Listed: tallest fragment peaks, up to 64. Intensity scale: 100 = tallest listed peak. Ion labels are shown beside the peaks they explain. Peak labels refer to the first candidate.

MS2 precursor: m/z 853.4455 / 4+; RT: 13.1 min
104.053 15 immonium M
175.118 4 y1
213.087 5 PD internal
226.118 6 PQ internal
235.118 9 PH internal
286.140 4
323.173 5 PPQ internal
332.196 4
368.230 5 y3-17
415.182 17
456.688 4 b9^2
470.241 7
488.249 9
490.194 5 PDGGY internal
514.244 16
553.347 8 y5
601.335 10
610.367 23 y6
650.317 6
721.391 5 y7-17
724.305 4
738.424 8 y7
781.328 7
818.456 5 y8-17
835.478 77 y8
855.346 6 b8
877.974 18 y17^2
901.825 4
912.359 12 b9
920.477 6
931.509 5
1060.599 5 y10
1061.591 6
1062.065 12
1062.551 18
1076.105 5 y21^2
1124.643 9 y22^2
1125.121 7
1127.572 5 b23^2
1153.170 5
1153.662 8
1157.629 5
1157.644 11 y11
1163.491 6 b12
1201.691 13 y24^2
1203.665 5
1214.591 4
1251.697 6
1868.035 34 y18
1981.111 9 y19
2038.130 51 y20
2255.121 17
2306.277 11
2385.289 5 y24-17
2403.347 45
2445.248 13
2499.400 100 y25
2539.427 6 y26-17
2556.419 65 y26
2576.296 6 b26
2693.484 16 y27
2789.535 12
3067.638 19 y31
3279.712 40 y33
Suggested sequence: MPDGGYPHGPPGPLGLLGVRPGMPPQPQGPAPLR
P(correct): 99%
Chemical formula: C154H240N44O40S2; Matched intensity: 69%; Bonds covered: 19 of 33; Order taken from the database: P2-D3, G4-P7, P11-G12, G18-M23, P25-Q26, P30-L33

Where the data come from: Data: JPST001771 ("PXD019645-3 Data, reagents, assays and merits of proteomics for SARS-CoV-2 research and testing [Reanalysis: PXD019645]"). Recorded for this sample: material: cells. Proteins were cut into peptides with trypsin. Acquisition was done on Orbitrap Fusion Lumos.